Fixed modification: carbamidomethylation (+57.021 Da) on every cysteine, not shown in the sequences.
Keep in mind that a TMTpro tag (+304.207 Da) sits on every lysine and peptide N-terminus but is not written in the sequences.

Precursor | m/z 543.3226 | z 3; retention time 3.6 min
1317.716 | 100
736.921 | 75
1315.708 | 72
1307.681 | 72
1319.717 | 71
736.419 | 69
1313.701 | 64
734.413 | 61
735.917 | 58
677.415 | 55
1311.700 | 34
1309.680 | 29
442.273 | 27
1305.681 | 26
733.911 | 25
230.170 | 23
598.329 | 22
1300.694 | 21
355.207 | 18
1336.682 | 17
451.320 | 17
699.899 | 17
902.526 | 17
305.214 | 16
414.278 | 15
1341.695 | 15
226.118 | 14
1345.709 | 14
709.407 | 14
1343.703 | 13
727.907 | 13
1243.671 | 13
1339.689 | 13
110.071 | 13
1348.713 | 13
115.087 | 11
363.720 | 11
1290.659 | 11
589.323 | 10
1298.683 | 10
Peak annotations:
m/z 451.320: y1 +K
m/z 677.415: y3 +PE
m/z 902.526: y5 +PQ
m/z 442.273: b1 +H
m/z 363.720: b3++ +QR
m/z 589.323: b7++
m/z 709.407: b3-NH3
m/z 355.207: b3-NH3++
m/z 414.278: a1
m/z 110.071: imm H
m/z 305.214: tag ion
Sequence: HQRPQPEK
How sure: 95%
Other candidates: n/a
Modifications: only the fixed ones
Calculated monoisotopic mass: 1626.9451 Da
Mass error: +0.5 ppm
From protein: Pre-mRNA-splicing factor SLU7 (Slu7, Q8BHJ9)
Organism: Mus musculus
Precursor neutral mass: 1626.946 Da

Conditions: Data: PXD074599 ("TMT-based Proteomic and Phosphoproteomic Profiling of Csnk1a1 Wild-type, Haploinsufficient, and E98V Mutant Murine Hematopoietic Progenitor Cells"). The sample comes from Mus musculus. Experimental condition: material: hematopoietic progenitor cells; extract: total proteome; mixed genotypes: Csnk1a1 wild type, heterozygous floxed, haploinsufficient, E98V mutant; fraction: 28. Protease: trypsin. Mass spectrometer: Orbitrap Exploris 480. Fragmentation method: HCD.